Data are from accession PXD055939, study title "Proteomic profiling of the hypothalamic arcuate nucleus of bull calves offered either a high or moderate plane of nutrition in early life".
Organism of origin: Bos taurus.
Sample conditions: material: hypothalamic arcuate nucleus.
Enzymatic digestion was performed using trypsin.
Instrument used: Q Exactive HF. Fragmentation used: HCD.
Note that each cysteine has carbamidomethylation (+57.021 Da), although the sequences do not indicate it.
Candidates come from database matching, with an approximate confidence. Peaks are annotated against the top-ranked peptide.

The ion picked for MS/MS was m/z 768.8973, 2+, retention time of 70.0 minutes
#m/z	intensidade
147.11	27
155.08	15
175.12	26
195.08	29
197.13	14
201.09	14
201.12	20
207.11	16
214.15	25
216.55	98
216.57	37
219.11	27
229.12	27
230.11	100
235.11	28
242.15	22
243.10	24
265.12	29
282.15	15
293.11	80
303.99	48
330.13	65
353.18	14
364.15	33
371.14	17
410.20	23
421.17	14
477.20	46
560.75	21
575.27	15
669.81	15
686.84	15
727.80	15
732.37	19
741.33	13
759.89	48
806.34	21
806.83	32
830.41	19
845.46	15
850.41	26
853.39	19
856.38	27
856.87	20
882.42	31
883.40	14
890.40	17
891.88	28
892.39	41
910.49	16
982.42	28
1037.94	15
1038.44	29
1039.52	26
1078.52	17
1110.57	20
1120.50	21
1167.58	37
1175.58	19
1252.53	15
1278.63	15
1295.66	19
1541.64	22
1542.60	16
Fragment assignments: y(1) +K at 147.11 | y(8) at 910.49 | y(9) +E at 1039.52 | y(10) +A at 1110.57 | y(11) +G at 1167.58 | y(12) +Q at 1295.66 | b(2) +QI at 242.15 | y(12)-17 at 1278.63 | b(3)-17 at 353.18 | b(4)-17 at 410.20 | a(2) at 214.15 | p-18^2+ at 759.89
Proposed sequence: QIQGAETEFSSLVK (0.90)
Modifications: none
Formula: C67H109N17O24
Calculated monoisotopic mass: 1535.7831 Da
Error: -2.0 ppm
Bonds covered: 6 of 13
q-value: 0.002
Organism: Bos taurus
Observed mass: 1535.780 Da
Stretches of unproven order: Q1-I2, T7-V13